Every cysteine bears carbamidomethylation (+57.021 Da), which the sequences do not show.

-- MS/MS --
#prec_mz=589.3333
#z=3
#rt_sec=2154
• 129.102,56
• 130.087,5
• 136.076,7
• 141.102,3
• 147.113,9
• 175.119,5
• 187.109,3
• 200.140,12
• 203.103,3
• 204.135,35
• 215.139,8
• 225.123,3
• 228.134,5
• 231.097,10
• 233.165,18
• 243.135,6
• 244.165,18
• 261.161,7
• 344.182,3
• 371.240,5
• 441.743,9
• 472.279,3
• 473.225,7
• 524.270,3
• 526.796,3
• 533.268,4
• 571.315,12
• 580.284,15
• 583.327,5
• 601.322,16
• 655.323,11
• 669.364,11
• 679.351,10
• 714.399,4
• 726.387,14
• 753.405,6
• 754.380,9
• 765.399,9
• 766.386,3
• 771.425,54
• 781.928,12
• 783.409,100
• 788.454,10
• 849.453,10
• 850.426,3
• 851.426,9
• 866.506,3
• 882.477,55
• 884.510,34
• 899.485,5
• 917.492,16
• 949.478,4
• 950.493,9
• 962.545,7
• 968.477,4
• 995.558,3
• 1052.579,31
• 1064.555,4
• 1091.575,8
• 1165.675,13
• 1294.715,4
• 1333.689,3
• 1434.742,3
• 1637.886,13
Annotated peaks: y1 +K 147.113, y2 +G 204.135, y6 669.364, y7 +G 726.387, y8 +G 783.409, y9 +V 882.477, y9++ 441.743, y10 +I 995.558, y11 +G 1052.579, y11++ 526.796, y12 +I 1165.675, y13 +E 1294.715, y16 +TEI 1637.886, b4 472.279, b5 +E 601.322, b6 +I 714.399, b7 +G 771.425, b8 +I 884.510, b15++ 781.928, y1-H2O 129.102, y1-NH3 130.087, y2-NH3 187.109, y8-H2O 765.399, y8-NH3 766.386, b7-H2O 753.405, b8-H2O 866.506, TE-CO internal 203.103, EI-CO internal 215.139, EI-H2O internal 225.123, TE internal 231.097, EI internal 243.135, TEI internal 344.182, TEIE internal 473.225
Call: KTEIEIGIVGGPRPDGK
Reliability: near certain
Formula: C77H132N22O25 | Mass error: +2.6 ppm | Explained intensity: 69% | Bond coverage: 11 of 16 | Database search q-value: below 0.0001 | Source protein: Proteasome alpha-type subunits domain-containing protein (SMACR_05500, A0A8S9A1W0) | Protein's organism: Sordaria macrospora | Neutral mass: 1764.978 Da | Stretches of unproven order: T2-I4, P12-D15

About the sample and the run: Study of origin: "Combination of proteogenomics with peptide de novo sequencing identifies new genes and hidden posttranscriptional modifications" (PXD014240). Derived from Sordaria macrospora. Recorded for this sample: strain: R19027 (wild type); genotype: wild type; genome: PRJNA391581; material: mycelium; time: 7 days; medium: BMM liquid medium; method: trypsin digestion, pH 8. Cleavage enzyme: trypsin.